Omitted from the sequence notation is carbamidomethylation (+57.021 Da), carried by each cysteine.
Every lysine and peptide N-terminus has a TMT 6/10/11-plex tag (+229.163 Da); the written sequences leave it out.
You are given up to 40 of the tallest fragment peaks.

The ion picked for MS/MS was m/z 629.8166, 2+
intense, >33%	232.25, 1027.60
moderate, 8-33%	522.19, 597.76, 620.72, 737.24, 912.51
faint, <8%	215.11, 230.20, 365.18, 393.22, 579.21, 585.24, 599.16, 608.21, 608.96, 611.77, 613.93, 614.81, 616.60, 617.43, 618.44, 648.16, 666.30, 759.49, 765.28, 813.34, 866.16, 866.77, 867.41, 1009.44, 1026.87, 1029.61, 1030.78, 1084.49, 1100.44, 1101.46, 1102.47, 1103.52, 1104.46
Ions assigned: [(232.25, "y2 +GR"), (737.24, "y7"), (393.22, "b1 +Y"), (522.19, "b2 +E"), (579.21, "b3 +G"), (666.30, "b4 +S"), (813.34, "b5 +F"), (912.51, "b6 +V"), (1027.60, "b7 +D"), (1084.49, "b8 +G"), (215.11, "y2-17"), (1009.44, "b7-18"), (620.72, "precursor-18^2")]
Best hit: YEGSFVDGR
ID confidence: 0.99
Molecular formula: C53[13C]4H84N13[15N]O18 | Cleavages seen: 8 of 8 | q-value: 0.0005 | Protein: MORN motif protein (PAPYR_3775, A0ABQ8UNL6) | Location: 261-269 | Measured neutral mass: 1257.619 Da

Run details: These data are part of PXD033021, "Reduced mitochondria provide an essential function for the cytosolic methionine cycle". The sample was sourced from Paratrimastix pyriformis. Sample details: material: cells; tmt channels: differential centrifugation subcellular fractions (LOPIT). The enzyme used for digestion was trypsin. The peptide ions were fragmented by CID; the mass spectrometer was Orbitrap Fusion. Fragment tolerance: 0.5 m/z.